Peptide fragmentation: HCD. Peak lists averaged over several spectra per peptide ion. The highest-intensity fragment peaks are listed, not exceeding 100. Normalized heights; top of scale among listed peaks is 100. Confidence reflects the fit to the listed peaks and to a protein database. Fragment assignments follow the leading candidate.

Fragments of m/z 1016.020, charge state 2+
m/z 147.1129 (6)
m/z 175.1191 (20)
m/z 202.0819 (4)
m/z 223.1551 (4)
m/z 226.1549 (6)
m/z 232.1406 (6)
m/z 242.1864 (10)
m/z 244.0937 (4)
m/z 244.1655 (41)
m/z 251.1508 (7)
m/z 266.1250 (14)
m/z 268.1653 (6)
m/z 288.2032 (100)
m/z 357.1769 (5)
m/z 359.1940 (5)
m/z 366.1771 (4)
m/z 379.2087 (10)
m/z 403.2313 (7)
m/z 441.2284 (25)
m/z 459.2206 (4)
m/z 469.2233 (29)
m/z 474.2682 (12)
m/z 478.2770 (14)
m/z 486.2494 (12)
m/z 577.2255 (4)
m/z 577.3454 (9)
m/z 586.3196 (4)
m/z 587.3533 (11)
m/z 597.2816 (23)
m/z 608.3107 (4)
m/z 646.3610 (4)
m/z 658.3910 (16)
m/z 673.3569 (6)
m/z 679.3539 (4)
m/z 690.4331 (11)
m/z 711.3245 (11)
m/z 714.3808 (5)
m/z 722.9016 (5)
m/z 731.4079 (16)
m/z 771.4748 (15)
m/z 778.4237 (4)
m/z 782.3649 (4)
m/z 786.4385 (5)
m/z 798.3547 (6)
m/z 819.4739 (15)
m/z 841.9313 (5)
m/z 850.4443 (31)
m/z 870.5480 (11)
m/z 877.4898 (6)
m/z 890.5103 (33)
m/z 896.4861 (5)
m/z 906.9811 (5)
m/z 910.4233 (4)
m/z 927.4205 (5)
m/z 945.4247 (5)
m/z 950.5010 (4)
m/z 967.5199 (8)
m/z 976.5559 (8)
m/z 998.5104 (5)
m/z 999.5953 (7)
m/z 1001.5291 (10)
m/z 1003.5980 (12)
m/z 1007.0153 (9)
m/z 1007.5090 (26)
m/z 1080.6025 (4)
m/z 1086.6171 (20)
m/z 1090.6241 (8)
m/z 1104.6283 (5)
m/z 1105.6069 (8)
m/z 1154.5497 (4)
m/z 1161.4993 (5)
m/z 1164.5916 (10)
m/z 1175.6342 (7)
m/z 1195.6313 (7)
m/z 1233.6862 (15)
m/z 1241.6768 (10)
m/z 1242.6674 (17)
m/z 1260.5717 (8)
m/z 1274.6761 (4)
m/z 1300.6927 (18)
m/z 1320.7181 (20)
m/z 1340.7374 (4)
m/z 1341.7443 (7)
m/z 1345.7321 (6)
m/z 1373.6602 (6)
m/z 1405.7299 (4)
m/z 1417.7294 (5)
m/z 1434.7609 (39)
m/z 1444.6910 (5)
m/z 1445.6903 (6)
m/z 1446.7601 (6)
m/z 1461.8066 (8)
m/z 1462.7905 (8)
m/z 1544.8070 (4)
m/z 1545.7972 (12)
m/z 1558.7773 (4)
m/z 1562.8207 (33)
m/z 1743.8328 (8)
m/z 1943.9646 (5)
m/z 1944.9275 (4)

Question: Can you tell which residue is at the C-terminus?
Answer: Arginine, R.

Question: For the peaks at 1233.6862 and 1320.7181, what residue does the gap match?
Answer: The step is 87.0319; serine (S) has residue mass 87.0320 and matches it.

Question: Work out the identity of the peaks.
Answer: 175.1191 y_1 +R, 288.2032 y_2 +I, 403.2313 y_3 +D, 474.2682 y_4 +A, 587.3533 y_5 +L, 658.3910 y_6 +A, 771.4748 y_7 +L, 870.5480 y_8 +V, 1086.6171 y_10 +SE, 1233.6862 y_11 +F, 1320.7181 y_12 +S, 1434.7609 y_13 +N, 1562.8207 y_14 +Q, 850.4443 y_15^2 +H, 906.9811 y_16^2 +L, 950.5010 y_17^2 +S, 469.2233 b_4, 597.2816 b_5 +Q, 711.3245 b_6 +N, 798.3547 b_7 +S, 945.4247 b_8 +F, 1161.4993 b_10 +SE, 1260.5717 b_11 +V, 1373.6602 b_12 +L, 1444.6910 b_13 +A, 1743.8328 b_16 +LAD, 1417.7294 y_13-17, 1544.8070 y_14-18, 1545.7972 y_14-17, 841.9313 y_15-17^2, 927.4205 b_8-18, 441.2284 a_4, 1007.0153 prec-18^2, 1007.5090 prec-17^2, 202.0819 internal-NS, 223.1551 internal-LH-28, 251.1508 internal-LH, 266.1250 internal-HQ, 379.2087 internal-LHQ, 1445.6903 b_13+i

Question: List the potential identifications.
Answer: MSLHQNSFSEVLALADIR (99%)

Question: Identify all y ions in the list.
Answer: y1, y2, y3, y4, y5, y6, y7, y8, y10, y11, y12, y13, y14, y15, y16 and y17.

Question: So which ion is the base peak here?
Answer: m/z: 288.2032 | Ion: y_2 | Description: the last 2 residues (IR), charge 1+

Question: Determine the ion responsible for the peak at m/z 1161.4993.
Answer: The peak at m/z 1161.4993 is assigned to b_10, which represents the first 10 residues (MSLHQNSFSE), charge 1+.

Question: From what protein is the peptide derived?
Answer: Hydrogenase 1 maturation protease (hyaD, P19930), residues 93 to 110.